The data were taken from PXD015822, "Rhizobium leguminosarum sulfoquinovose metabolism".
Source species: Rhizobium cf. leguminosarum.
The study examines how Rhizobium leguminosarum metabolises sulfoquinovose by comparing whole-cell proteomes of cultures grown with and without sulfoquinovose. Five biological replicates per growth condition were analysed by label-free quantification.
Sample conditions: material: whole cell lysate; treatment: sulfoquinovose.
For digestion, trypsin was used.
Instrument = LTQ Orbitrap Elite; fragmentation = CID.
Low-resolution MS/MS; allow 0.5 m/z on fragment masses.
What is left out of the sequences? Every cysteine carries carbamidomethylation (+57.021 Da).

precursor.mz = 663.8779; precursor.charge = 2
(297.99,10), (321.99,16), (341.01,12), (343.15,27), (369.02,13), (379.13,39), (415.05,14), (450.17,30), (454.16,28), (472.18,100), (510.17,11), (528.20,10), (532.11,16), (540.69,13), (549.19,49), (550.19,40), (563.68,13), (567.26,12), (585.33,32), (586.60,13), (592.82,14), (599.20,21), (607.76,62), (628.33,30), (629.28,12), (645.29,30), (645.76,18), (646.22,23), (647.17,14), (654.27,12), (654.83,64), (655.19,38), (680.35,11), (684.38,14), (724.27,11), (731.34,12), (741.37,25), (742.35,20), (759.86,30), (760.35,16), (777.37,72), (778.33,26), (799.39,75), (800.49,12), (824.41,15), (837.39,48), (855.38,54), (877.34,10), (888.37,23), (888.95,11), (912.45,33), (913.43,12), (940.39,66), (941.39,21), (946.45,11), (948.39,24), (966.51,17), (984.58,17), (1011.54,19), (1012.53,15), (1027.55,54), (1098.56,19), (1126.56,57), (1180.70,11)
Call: VTVDIDVLEPVK
How sure: very high, 99%
Monoisotopic mass: 1325.7442 Da
Precursor mass error: -2.2 ppm
Explained intensity: 42%
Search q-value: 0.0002
Observed mass: 1325.741 Da
Stretches of unproven order: V1-T2, P10-V11
Marked peaks: 343.15 (y3), 415.05 (b4), 454.16 (y4-H2O), 472.18 (y4), 510.17 (b5-H2O), 528.20 (b5), 567.26 (y5-H2O), 585.33 (y5), 654.83 (parent-H2O^2), 684.38 (y6), 724.27 (b7-H2O), 799.39 (y7), 800.49 (y7 M+1), 837.39 (b8-H2O), 855.38 (b8), 912.45 (y8), 913.43 (y8 M+1), 966.51 (b9-H2O), 984.58 (b9), 1027.55 (y9), 1126.56 (y10), 1180.70 (b11)